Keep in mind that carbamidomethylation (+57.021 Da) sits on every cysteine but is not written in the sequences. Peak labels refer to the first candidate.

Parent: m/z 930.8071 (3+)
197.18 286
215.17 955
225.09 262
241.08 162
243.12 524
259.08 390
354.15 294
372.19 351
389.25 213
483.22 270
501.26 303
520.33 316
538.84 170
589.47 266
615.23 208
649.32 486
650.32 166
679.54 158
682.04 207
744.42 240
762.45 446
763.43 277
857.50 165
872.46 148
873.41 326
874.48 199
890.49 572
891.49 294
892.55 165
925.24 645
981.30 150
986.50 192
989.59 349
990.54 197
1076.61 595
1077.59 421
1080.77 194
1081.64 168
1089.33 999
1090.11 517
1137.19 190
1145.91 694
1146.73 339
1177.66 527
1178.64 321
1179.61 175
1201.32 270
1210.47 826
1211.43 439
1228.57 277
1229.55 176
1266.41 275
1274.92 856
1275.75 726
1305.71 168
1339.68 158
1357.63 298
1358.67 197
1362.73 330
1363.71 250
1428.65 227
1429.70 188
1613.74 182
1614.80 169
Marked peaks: 389.25 is y3 +NKK; 520.33 is y4 +M; 649.32 is y5 +E; 762.45 is y6 +I; 890.49 is y7 +Q; 989.59 is y8 +V; 1076.61 is y9 +S; 538.84 is y9(2+); 1177.66 is y10 +T; 589.47 is y10(2+); 1305.71 is y12 +GA; 1362.73 is y13 +G; 682.04 is y13(2+); 981.30 is y18(2+); 1089.33 is y20(2+) +SE; 1145.91 is y21(2+) +I; 1210.47 is y22(2+) +E; 1274.92 is y23(2+) +E; 243.12 is b2 +EL; 372.19 is b3 +E; 501.26 is b4 +E; 986.50 is b8; 1228.57 is b10 +LE; 1357.63 is b11 +E; 679.54 is b11(2+); 1428.65 is b12 +A; 1613.74 is b15 +GGA; 744.42 is y6-18; 872.46 is y7-18; 225.09 is b2-18; 354.15 is b3-18; 483.22 is b4-18; 1339.68 is b11-18; 215.17 is a2; 1201.32 is y22-18(2+) or b22(2+); 650.32 is y5 isotope; 763.43 is y6 isotope; 891.49 is y7 isotope; 990.54 is y8 isotope; 1077.59 is y9 isotope; 1178.64 is y10 isotope; 1229.55 is b10 isotope; 1358.67 is b11 isotope; 1363.71 is y13 isotope; 1429.70 is b12 isotope; 1614.80 is b15 isotope
Sequences that fit:
1. ELEEISERLEEAGGATSVQIEMNKK, strong, 90%
Mods: none; Molecular formula: C116H196N32O45S; Error: +8.7 ppm; Share of listed intensity explained: 74%; Residues the ladder does not order: E1-L2, S6-E7, L9-E10, G14-A15, N23-K25

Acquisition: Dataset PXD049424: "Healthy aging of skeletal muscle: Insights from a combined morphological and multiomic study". The biological material was derived from Homo sapiens. Sample conditions: material: skeletal muscle biopsy; clinical group: healthy (no neuromuscular disorder); extract: whole tissue protein lysate, tryptic digest. The protease here was trypsin. Fragmentation by HCD; spectra measured on Orbitrap Fusion Lumos. Fragment m/z values are accurate only to about 0.5.